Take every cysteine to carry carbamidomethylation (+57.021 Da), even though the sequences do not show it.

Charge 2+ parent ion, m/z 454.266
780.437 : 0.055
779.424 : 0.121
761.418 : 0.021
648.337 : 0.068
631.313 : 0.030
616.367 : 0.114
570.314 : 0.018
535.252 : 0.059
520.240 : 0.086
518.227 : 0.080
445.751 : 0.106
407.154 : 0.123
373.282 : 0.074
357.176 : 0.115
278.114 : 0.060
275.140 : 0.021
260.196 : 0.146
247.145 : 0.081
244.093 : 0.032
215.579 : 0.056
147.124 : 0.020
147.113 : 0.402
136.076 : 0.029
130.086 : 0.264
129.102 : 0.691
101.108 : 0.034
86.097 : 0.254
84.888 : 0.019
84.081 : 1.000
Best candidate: KYNELLK (85%)
PTMs: none
Formula: C42H70N10O12
Share of listed intensity explained: 94%
Backbone bonds with an ion: 5 of 6
Observed mass: 906.517 Da
Residues whose order the peaks leave open: N3-E4
Fragment ions:
m/z 84.081: immonium K-NH3
m/z 86.097: immonium L/I
m/z 101.108: a1
m/z 129.102: y1-H2O
m/z 130.086: y1-NH3
m/z 136.076: immonium Y
m/z 147.113: y1
m/z 244.093: internal NE
m/z 260.196: y2
m/z 275.140: b2-NH3
m/z 278.114: internal YN
m/z 357.176: internal NEL
m/z 373.282: y3
m/z 407.154: internal YNE
m/z 445.751: p-NH3²⁺
m/z 518.227: b4-NH3
m/z 520.240: internal YNEL
m/z 535.252: b4
m/z 616.367: y5
m/z 631.313: b5-NH3
m/z 648.337: b5
m/z 761.418: b6
m/z 779.424: y6

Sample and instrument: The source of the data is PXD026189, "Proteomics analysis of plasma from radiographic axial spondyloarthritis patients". The material is from Homo sapiens. Sample details: material: depleted plasma; time: baseline; treatment: none (pre-treatment); clinical group: axial spondyloarthritis, non-responder. Proteins were subjected to digestion with trypsin. Acquisition was done on Q Exactive HF.